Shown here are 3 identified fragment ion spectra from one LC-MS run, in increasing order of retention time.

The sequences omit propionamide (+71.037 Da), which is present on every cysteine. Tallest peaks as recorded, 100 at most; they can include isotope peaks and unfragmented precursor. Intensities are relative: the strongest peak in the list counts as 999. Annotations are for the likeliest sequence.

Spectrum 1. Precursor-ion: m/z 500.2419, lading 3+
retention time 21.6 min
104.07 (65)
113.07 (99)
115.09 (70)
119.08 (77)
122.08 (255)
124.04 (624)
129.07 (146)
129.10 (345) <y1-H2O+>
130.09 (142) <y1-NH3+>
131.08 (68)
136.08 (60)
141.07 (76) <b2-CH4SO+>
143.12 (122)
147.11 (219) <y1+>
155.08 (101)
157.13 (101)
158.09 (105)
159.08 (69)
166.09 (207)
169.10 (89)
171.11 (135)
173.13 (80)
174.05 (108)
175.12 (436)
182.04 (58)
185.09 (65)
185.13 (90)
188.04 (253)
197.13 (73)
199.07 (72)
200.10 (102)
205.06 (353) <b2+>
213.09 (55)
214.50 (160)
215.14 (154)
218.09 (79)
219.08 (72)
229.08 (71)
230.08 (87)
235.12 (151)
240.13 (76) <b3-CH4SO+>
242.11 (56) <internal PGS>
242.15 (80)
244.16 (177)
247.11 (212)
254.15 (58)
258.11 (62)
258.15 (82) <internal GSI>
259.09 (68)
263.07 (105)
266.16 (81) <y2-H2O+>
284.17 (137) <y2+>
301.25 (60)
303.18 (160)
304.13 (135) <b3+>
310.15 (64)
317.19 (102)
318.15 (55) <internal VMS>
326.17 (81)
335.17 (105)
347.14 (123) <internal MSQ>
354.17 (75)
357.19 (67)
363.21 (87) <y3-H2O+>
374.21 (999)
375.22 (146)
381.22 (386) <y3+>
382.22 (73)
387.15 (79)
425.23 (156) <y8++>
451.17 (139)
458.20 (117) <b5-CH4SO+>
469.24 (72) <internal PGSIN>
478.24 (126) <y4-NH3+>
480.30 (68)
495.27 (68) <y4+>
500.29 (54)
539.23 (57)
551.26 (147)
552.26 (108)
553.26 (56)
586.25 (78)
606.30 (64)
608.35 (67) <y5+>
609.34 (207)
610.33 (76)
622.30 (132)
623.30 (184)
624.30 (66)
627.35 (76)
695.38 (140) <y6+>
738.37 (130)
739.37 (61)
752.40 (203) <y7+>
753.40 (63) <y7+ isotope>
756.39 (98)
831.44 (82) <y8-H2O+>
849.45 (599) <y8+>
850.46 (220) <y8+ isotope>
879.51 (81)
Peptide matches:
1) GM(ox)VMSQPGSINPHK	probable

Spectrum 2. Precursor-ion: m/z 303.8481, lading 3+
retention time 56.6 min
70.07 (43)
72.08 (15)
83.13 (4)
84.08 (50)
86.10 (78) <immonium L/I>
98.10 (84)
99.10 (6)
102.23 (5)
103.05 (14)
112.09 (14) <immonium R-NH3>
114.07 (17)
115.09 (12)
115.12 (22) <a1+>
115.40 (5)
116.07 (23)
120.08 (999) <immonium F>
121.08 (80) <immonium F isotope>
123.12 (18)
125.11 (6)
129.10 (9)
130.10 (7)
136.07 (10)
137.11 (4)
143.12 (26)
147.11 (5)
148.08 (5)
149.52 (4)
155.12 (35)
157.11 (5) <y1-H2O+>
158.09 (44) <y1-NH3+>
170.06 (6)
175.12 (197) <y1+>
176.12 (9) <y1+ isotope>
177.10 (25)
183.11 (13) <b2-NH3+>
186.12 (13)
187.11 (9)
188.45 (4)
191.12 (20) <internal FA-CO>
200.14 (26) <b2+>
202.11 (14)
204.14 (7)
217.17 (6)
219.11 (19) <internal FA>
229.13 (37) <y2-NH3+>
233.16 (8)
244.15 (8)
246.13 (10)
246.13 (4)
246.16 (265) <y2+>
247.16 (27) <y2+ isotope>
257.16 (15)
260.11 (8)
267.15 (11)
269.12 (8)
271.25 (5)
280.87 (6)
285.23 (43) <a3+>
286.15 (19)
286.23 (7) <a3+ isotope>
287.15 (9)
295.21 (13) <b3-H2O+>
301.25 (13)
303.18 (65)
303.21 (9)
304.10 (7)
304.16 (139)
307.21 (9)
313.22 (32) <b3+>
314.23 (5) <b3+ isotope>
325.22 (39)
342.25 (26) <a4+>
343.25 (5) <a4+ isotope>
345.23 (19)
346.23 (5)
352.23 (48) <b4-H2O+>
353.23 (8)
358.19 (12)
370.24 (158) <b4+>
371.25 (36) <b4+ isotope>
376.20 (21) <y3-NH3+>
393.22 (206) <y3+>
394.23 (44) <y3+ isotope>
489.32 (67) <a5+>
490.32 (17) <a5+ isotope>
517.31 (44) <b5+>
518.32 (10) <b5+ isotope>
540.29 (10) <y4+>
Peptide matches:
1) K(me)GLGFFAR	probable

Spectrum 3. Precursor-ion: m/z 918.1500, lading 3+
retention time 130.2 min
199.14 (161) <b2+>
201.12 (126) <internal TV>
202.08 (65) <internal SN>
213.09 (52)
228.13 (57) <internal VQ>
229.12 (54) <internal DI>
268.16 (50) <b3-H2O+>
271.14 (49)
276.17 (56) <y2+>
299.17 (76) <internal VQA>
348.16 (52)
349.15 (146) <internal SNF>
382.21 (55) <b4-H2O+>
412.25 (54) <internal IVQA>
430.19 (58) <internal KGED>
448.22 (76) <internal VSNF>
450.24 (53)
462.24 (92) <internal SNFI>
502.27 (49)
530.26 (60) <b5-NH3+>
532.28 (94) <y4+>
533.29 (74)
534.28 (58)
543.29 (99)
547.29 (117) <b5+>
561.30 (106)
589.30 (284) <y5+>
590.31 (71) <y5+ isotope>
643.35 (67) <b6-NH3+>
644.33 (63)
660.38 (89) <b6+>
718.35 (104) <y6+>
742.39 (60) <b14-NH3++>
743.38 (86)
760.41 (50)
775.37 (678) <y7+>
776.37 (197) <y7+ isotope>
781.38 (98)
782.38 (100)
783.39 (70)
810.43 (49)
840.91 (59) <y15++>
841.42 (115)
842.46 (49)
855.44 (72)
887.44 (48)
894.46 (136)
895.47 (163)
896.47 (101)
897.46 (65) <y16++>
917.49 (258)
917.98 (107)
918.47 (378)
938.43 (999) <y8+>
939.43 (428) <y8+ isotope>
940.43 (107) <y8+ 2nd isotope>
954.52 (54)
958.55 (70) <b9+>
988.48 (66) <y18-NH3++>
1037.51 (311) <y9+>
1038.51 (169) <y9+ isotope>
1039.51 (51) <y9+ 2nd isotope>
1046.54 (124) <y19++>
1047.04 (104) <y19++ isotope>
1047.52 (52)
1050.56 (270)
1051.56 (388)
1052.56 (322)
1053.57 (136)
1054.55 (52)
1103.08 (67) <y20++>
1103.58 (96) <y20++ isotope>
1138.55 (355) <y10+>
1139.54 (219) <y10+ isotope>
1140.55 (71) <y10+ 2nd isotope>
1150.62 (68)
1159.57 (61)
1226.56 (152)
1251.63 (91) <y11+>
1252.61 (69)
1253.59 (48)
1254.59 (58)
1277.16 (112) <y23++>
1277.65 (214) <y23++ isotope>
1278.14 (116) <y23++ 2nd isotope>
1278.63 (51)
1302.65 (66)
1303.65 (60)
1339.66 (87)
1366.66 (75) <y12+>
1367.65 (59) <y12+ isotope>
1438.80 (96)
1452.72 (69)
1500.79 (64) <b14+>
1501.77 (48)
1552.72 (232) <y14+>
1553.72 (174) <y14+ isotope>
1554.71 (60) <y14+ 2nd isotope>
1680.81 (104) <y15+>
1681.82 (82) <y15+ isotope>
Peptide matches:
1) VVSNFIVQAIKGEDITVYGEGQQTR as its M+1 isotope	confident

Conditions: The study isolates and characterises a virophage (PgVV-14T) that co-infects the alga Phaeocystis globosa together with the giant virus PgV-14T. Proteomics was done on purified viral particles, a virophage-only lysate, and infected versus control cells at early, middle and late infection (4, 6 and 8 h). Sample details: method: Q Exactive HF. Proteins were digested with trypsin. The experiment used HCD for fragmentation.